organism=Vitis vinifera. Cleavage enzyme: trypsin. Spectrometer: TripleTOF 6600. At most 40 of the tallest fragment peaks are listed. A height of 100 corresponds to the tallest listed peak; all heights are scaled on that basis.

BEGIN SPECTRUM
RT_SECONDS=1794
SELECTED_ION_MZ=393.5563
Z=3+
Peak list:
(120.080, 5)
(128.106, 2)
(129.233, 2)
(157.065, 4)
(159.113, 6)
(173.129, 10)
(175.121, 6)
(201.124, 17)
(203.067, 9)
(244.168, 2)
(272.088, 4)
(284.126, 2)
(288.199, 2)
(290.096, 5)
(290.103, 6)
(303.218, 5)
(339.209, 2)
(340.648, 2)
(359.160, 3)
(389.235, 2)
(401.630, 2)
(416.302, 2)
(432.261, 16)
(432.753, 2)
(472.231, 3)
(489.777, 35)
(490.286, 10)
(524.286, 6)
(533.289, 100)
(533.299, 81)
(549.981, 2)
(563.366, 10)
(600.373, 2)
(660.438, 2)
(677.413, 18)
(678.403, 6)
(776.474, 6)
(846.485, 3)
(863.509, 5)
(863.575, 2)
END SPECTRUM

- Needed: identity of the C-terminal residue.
  R, arginine.

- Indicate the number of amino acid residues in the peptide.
  Peptide length = 10 residues.

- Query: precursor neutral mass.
  1177.647 Da, where the mass equals 3 times (m/z − 1.00728).

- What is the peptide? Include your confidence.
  {"ISDSVNFLKR": 0.99}

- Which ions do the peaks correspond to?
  {"120.080": "imm F", "173.129": "a2", "175.121": "y1", "201.124": "b2", "203.067": "internal-SD", "272.088": "internal-SDS-18", "290.096": "internal-SDS", "303.218": "y2", "339.209": "y5(2+)", "416.302": "y3", "432.261": "y7(2+)", "489.777": "y8(2+)", "490.286": "y8(2+) M+1", "524.286": "y9-18(2+)", "533.289": "y9(2+)", "563.366": "y4", "677.413": "y5", "776.474": "y6", "846.485": "y7-17", "863.509": "y7"}

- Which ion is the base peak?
  The annotation at m/z 533.289 is y9(2+), which stands for the last 9 residues (SDSVNFLKR), charge 2+.

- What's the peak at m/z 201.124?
  m/z 201.124 is identified as b2, representing the first 2 residues (IS), charge 1+.